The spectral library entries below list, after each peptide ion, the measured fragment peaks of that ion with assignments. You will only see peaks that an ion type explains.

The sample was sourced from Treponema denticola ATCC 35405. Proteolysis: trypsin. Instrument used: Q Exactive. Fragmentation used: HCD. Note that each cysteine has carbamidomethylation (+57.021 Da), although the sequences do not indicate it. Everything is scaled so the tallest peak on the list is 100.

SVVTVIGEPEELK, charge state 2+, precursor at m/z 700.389
129.102   73 [y1-H2O]
130.087   32 [y1-NH3]
147.113   46 [y1]
159.113   97 [a2]
173.129   27 [int(VT-CO)]
183.113   39 [int(VT-H2O)]
185.165   14 [int(VI-CO)]
187.108   100 [b2]
199.108   10 [int(EP-CO)]
201.124   62 [int(VT)]
213.160   9 [int(VI)]
227.103   27 [int(EP)]
260.197   18 [y2]
286.177   19 [b3]
356.146   60 [int(EPE)]
369.214   68 [b4-H2O]
371.230   19 [y3-H2O]
387.226   16 [b4]
389.240   12 [y3]
468.285   15 [b5-H2O]
469.230   26 [int(PEEL)]
615.336   97 [y5]
801.399   48 [y7]
914.485   43 [y8]
1013.555   9 [y9]
1114.600   12 [y10]
ID confidence: almost certain, 99%

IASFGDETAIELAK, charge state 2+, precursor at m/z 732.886
120.081   91 [F immonium]
129.103   77 [y1-H2O]
130.086   25 [y1-NH3]
147.113   43 [y1]
157.134   84 [a2]
159.077   13 [int(AS)]
185.129   98 [b2]
200.140   9 [y2-H2O]
201.124   78 [y2-NH3]
205.098   8 [int(FG)]
207.113   100 [int(SF-CO)]
215.139   9 [int(IE-CO)]
218.151   30 [y2]
235.108   20 [int(SF)]
243.134   17 [int(IE)]
245.077   14 [int(DE)]
254.150   38 [b3-H2O]
272.161   26 [b3]
314.171   13 [int(AIE)]
314.208   11 [y3-NH3]
320.124   14 [int(FGD)]
331.234   27 [y3]
442.268   11 [y4-H2O]
460.277   38 [y4]
573.361   23 [y5]
644.397   15 [y6]
745.448   20 [y7]
989.515   12 [y9]
1046.538   44 [y10]
1193.617   9 [y11]
1280.640   10 [y12]
ID confidence: almost certain, 99%

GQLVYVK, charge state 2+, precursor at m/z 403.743
129.102   96 [y1-H2O]
130.086   66 [y1-NH3]
136.076   98 [Y immonium]
147.113   100 [y1]
158.093   8 [a2]
169.061   62 [b2-NH3]
186.088   65 [b2]
228.170   6 [y2-H2O]
246.181   48 [y2]
299.171   5 [b3]
376.224   26 [int(LVY)]
381.214   7 [b4-NH3]
409.245   42 [y3]
508.315   19 [y4]
621.399   12 [y5]
732.428   6 [y6-NH3]
ID confidence: almost certain, 99%